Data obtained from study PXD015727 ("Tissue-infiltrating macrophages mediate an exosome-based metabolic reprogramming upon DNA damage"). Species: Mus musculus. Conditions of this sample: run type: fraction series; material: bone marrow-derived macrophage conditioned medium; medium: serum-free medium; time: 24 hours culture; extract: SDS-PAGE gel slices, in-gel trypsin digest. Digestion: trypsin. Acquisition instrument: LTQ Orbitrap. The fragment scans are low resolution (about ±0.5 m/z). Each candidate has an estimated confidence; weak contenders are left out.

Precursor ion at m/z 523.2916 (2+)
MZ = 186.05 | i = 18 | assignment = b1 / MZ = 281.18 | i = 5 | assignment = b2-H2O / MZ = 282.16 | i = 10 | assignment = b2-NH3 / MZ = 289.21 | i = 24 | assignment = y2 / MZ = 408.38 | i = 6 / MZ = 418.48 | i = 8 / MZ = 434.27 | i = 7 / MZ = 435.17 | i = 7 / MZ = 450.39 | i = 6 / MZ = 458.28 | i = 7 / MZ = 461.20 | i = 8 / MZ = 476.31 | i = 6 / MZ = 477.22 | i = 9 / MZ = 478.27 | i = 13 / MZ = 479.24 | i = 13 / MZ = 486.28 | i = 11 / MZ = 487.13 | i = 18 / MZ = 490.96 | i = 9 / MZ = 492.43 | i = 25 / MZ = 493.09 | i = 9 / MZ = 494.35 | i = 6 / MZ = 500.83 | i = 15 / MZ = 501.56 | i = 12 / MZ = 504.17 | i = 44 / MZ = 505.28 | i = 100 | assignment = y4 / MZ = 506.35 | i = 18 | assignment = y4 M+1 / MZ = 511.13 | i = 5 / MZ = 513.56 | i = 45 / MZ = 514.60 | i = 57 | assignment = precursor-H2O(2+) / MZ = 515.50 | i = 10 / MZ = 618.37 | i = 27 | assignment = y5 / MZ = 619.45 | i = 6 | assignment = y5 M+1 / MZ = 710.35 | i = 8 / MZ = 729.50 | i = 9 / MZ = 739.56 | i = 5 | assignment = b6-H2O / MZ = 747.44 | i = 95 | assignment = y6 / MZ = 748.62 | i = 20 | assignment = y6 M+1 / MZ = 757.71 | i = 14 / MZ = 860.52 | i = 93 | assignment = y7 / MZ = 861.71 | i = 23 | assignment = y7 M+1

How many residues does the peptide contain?
Length: 8 residues.

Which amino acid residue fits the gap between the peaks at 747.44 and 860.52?
The interval measures 113.08 and matches leucine or isoleucine (L/I), residue mass 113.08.

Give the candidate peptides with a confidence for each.
[Carbamidomethyl]-KLELSENR
Confidence in the match: probable, 85%
Alternatives: none in contention

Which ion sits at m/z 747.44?
m/z 747.44 is assigned as y6, that is, the last 6 residues (ELSENR), charge 1+.